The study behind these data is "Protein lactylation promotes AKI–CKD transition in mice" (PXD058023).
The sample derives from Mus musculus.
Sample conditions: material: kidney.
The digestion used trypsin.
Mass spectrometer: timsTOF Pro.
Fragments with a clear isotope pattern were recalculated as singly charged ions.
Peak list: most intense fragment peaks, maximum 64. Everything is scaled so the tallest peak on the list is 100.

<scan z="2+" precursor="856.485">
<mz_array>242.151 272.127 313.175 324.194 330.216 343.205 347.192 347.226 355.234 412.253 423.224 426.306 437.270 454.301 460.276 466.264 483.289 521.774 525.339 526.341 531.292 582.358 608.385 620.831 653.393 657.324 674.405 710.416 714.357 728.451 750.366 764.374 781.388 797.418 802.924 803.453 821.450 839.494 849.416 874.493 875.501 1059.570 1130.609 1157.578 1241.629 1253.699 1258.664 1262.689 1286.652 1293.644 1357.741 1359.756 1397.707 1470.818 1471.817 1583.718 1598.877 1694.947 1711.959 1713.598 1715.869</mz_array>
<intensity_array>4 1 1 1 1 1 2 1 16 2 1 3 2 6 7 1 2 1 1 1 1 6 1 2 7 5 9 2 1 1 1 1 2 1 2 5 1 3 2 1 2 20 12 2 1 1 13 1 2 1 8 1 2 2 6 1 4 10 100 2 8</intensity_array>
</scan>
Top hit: LQLVQAGQAEK[hydroxyisobutyryl]LAEK
Confidence: 90%
Formula: C75H130N20O25
Share of listed intensity explained: 76%
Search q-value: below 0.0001
Residues whose order the peaks leave open: A13-K15
Marked peaks: [(347.192, "y3"), (460.276, "y4"), (674.405, "y5"), (803.453, "y6"), (874.493, "y7"), (1059.570, "y9"), (1130.609, "y10"), (1258.664, "y11"), (1357.741, "y12"), (1470.818, "y13"), (1598.877, "y14"), (242.151, "b2"), (355.234, "b3"), (454.301, "b4"), (582.358, "b5"), (653.393, "b6"), (710.416, "b7"), (521.774, "y9-17^2"), (1241.629, "y11-17"), (620.831, "y11-18^2"), (437.270, "b4-17"), (821.450, "b8-17"), (426.306, "a4"), (1711.959, "prec"), (412.253, "int LVQA")]